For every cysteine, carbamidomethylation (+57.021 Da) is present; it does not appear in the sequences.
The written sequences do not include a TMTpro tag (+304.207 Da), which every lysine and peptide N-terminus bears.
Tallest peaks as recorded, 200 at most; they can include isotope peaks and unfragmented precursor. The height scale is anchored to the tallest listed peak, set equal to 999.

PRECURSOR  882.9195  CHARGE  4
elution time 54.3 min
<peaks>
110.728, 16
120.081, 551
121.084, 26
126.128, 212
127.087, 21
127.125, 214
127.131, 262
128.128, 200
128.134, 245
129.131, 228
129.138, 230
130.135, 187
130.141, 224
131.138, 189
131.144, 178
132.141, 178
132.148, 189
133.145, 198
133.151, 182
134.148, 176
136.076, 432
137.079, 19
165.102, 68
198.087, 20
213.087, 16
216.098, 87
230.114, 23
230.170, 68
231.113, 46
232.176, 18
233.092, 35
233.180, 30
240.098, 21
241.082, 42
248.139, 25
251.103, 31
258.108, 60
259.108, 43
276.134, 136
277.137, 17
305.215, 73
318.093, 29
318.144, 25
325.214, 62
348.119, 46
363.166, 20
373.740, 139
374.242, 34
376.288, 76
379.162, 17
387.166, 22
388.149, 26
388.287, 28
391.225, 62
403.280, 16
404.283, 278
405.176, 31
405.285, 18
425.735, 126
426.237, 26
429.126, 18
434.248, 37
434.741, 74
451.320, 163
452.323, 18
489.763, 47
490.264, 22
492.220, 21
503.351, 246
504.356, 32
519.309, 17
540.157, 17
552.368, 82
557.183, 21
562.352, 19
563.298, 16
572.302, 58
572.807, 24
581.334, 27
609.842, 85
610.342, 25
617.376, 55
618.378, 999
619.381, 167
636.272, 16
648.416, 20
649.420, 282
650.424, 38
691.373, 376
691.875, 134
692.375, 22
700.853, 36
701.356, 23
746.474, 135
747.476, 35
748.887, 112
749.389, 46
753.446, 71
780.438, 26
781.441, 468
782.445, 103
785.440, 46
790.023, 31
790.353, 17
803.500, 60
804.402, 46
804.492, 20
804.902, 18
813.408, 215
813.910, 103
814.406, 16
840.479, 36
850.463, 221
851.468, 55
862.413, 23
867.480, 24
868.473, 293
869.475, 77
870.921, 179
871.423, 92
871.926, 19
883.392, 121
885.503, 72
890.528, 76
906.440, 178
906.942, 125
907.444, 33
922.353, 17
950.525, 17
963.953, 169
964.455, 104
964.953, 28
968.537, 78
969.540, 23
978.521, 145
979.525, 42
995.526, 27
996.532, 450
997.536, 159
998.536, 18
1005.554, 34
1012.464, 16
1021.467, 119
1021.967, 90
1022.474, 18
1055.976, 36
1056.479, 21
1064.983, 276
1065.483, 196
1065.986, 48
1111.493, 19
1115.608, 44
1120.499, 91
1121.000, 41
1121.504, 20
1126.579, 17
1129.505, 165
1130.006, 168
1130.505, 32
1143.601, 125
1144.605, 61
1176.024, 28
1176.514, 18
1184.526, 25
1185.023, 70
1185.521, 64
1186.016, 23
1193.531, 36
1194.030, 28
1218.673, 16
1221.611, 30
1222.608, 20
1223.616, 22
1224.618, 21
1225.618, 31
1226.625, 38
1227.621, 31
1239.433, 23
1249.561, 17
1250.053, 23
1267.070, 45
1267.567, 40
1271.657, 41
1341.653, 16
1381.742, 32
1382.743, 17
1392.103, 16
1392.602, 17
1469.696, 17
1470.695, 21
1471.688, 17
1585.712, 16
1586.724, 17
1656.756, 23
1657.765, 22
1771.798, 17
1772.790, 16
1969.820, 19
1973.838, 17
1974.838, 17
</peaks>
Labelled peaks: 451.320 y1 +K, 552.368 y2 +T, 649.420 y3 +P, 325.214 y3++, 746.474 y4 +P, 373.740 y4++, 803.500 y5 +G, 890.528 y6 +S, 1005.554 y7 +D, 581.334 y8++ +R, 1218.673 y9 +G, 609.842 y9++, 1381.742 y10 +Y, 691.373 y10++, 748.887 y11++ +D, 813.408 y12++ +E, 870.921 y13++ +D, 906.440 y14++ +A, 963.953 y15++ +D, 1021.467 y16++ +D, 1064.983 y17++ +S, 1129.505 y18++ +E, 1193.531 y19++ +Q, 1267.070 y20++ +F, 404.283 b1 +V, 503.351 b2 +V, 618.378 b3 +D, 781.441 b4 +Y, 868.473 b5 +S, 996.532 b6 +Q, 1143.601 b7 +F, 1271.657 b8 +Q, 1392.103 b22++, 804.402 y12-H2O++, 862.413 y13-NH3++, 1012.464 y16-H2O++, 1055.976 y17-H2O++, 1120.499 y18-H2O++, 1184.526 y19-H2O++, 1185.023 y19-NH3++, 850.463 b5-H2O, 978.521 b6-H2O, 1126.579 b7-NH3, 1470.695 b10-NH3, 1771.798 b13-NH3, 376.288 a1, 753.446 a4, 840.479 a5, 968.537 a6, 1115.608 a7, 198.087 internal-SQ-H2O, 216.098 internal-SQ, 230.114 internal-QE-CO, 233.092 internal-YS-H2O, 240.098 internal-QE-H2O, 248.139 internal-QF-CO, 251.103 internal-YS, 258.108 internal-QE, 276.134 internal-QF, 318.093 internal-SDD, 363.166 internal-SQF, 379.162 internal-YSQ, 387.166 internal-FQE-H2O, 405.176 internal-FQE, 492.220 internal-DYGR, 120.081 imm F, 136.076 imm Y, 305.215 whole tag, 126.128 reporter, 127.125 reporter, 127.131 reporter, 128.128 reporter, 128.134 reporter, 129.131 reporter, 129.138 reporter, 130.135 reporter, 130.141 reporter, 131.138 reporter, 131.144 reporter, 132.141 reporter, 132.148 reporter, 133.145 reporter, 133.151 reporter, 134.148 reporter, 121.084 imm F isotope, 137.079 imm Y isotope, 277.137 internal-QF isotope, 374.242 y4++ isotope, 405.285 b1 isotope, 452.323 y1 isotope, 504.356 b2 isotope, 610.342 y9++ isotope, 619.381 b3 isotope, 650.424 y3 isotope, 691.875 y10++ isotope, 692.375 y10++ 2nd isotope, 747.476 y4 isotope, 749.389 y11++ isotope, 782.445 b4 isotope, 804.902 y12-H2O++ isotope, 813.910 y12++ isotope, 814.406 y12++ 2nd isotope, 851.468 b5-H2O isotope, 869.475 b5 isotope, 871.423 y13++ isotope, 871.926 y13++ 2nd isotope, 906.942 y14++ isotope, 907.444 y14++ 2nd isotope, 964.455 y15++ isotope, 964.953 y15++ 2nd isotope, 969.540 a6 isotope, 979.525 b6-H2O isotope, 997.536 b6 isotope, 998.536 b6 2nd isotope, 1021.967 y16++ isotope, 1022.474 y16++ 2nd isotope, 1056.479 y17-H2O++ isotope, 1065.483 y17++ isotope, 1065.986 y17++ 2nd isotope, 1121.000 y18-H2O++ isotope, 1121.504 y18-H2O++ 2nd isotope, 1130.006 y18++ isotope, 1130.505 y18++ 2nd isotope, 1144.605 b7 isotope, 1185.521 y19-NH3++ isotope, 1186.016 y19-NH3++ 2nd isotope, 1194.030 y19++ isotope, 1267.567 y20++ isotope, 1382.743 y10 isotope, 1392.602 b22++ isotope, 1471.688 b10-NH3 isotope, 1772.790 b13-NH3 isotope
Match: VVDYSQFQESDDADEDYGRDSGPPTK
Posterior probability: 99%
Lower-ranked matches: none
Mods: only the fixed ones
Monoisotopic mass: 3527.6462 Da
Mass error: +0.8 ppm
Explained intensity: 87%
Backbone bonds with an ion: 25 of 25
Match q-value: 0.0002
Organism: Homo sapiens
Observed mass: 3527.649 Da
Stretches of unproven order: none

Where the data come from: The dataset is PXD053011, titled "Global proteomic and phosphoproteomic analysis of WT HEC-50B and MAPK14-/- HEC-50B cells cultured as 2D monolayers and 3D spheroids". This sample is of Homo sapiens origin. The study asks how 3D spheroid culture, which mimics malignant peritoneal effusion, changes the proteome and phosphoproteome of high grade endometrial carcinoma cells, and whether the kinase MAPK14 (p38a) is needed for these changes. Wild type and MAPK14 knockout HEC-50B cells were grown as 2D monolayers or 3D spheroids for 12 days in biological triplicate, then TMTpro 16plex labelled and pooled. These runs are the phosphopeptide-enriched fractions of the pooled plex. The sample: strain: HEC-50B; material: cells; time: 12 days culture; extract: phosphopeptides (Fe-NTA enrichment); mixed conditions: wild type and MAPK14 knockout, 2D monolayer and 3D spheroid; fraction: 1. Proteolytic enzyme: trypsin. Precursors were fragmented using HCD; instrument: Orbitrap Exploris 480.